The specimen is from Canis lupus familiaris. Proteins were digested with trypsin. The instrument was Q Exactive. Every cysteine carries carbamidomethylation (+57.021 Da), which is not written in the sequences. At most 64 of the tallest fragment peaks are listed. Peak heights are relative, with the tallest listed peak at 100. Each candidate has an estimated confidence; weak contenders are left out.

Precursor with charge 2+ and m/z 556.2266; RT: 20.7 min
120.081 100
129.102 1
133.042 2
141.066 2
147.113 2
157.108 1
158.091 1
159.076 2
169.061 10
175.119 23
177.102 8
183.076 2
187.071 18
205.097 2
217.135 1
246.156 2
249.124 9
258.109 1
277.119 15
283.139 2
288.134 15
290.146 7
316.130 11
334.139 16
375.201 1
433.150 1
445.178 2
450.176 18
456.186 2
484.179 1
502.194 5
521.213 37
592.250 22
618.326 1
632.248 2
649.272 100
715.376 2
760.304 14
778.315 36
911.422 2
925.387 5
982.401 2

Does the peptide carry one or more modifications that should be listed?
Negative.

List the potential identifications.
* EGFEGAACDR, 0.99

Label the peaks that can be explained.
120.081	imm(F)
133.042	imm(C(cam))
157.108	y1-H2O
158.091	y1-NH3
159.076	a2
169.061	b2-H2O
175.119	y1
177.102	internal-GF-CO
187.071	b2
205.097	internal-GF
249.124	internal-FE-CO
258.109	internal-EGA
277.119	internal-FE
290.146	y2
316.130	b3-H2O
334.139	b3
433.150	y3-NH3
450.176	y3
502.194	b5-H2O
521.213	y4
592.250	y5
632.248	y6-NH3
649.272	y6
760.304	y7-H2O
778.315	y7
925.387	y8
982.401	y9

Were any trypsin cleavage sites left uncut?
Missed cleavages: none.